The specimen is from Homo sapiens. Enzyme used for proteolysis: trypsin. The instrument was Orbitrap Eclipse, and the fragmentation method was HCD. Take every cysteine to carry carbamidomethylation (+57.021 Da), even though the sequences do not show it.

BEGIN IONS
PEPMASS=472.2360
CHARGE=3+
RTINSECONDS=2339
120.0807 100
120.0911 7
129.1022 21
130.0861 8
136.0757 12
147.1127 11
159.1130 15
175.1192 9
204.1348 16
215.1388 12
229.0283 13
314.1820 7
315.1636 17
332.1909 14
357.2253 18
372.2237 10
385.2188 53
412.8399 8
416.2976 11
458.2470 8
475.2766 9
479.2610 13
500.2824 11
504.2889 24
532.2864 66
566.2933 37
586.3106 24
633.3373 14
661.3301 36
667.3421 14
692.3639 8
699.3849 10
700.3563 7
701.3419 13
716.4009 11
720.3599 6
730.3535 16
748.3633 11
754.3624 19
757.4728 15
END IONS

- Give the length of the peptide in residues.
  A total of 12 residues.

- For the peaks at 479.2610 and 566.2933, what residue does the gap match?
  Here the gap is 87.0323, a match for serine (S) with its residue mass of 87.0320.

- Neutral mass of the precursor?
  1413.686 Da; that is (m/z − 1.00728) times 3.

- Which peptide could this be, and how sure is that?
  REVFESTSFQGK
Assignment confidence: 99%

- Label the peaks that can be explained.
  120.0807 is imm(F), 129.1022 is y1-H2O, 130.0861 is y1-NH3, 147.1127 is y1, 204.1348 is y2, 314.1820 is y3-H2O, 315.1636 is y3-NH3, 332.1909 is y3, 357.2253 is a3, 385.2188 is b3, 479.2610 is y4, 504.2889 is a4, 532.2864 is b4, 566.2933 is y5, 633.3373 is a5, 661.3301 is b5, 667.3421 is y6, 730.3535 is b6-H2O, 748.3633 is b6